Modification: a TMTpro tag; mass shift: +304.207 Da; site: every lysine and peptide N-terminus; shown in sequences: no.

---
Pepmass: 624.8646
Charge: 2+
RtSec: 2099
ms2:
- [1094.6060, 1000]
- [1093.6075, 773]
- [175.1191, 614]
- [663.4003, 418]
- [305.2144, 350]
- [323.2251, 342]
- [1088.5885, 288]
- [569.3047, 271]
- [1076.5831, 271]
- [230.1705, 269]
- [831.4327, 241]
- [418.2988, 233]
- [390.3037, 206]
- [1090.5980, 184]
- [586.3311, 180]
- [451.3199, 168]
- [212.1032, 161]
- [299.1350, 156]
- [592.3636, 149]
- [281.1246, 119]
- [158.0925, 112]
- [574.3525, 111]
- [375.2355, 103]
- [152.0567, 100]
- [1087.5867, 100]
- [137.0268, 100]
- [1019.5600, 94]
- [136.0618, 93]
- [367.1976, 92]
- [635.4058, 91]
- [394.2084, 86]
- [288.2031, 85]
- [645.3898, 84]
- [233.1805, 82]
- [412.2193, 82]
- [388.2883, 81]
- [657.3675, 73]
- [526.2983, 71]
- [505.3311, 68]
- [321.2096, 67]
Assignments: {"175.1191": "y1", "288.2031": "y2", "375.2355": "y3", "586.3311": "y5", "657.3675": "y6", "831.4327": "y8", "418.2988": "b1", "505.3311": "b2", "592.3636": "b3", "663.4003": "b4", "158.0925": "y1-NH3", "569.3047": "y5-NH3", "574.3525": "b3-H2O", "645.3898": "b4-H2O", "390.3037": "a1", "635.4058": "a4", "281.1246": "internal PNS-H2O", "299.1350": "internal PNS", "412.2193": "internal PNSL", "305.2144": "intact tag"}
Hits:
  ISSAPNSLR | high, 99%
Molecular formula: C47[13C]7H94N14[15N]2O17; Calculated monoisotopic mass: 1247.7158 Da; Precursor error: -1.0 ppm; Intensity explained: 46%; Backbone bonds with an ion: 7 of 8; From protein: Sialoadhesin (Siglec1, Q62230); Residues: 468-476; Order not shown by the fragments: P5-N6

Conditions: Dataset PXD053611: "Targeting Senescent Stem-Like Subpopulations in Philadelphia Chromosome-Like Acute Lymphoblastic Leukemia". The sample comes from Mus musculus. Sample details: run type: fraction series; material: leukemia cells from xenograft; health: CRLF2-rearranged Ph-like B-cell acute lymphoblastic leukemia; treatment: ruxolitinib in vivo; extract: TiO2 phosphopeptide enrichment; mixed channels: ruxolitinib 0, 3, 7, 28, 56 days in two xenograft models; fraction: 9. For digestion, trypsin was used. Precursors were fragmented using HCD; instrument: Q Exactive HF.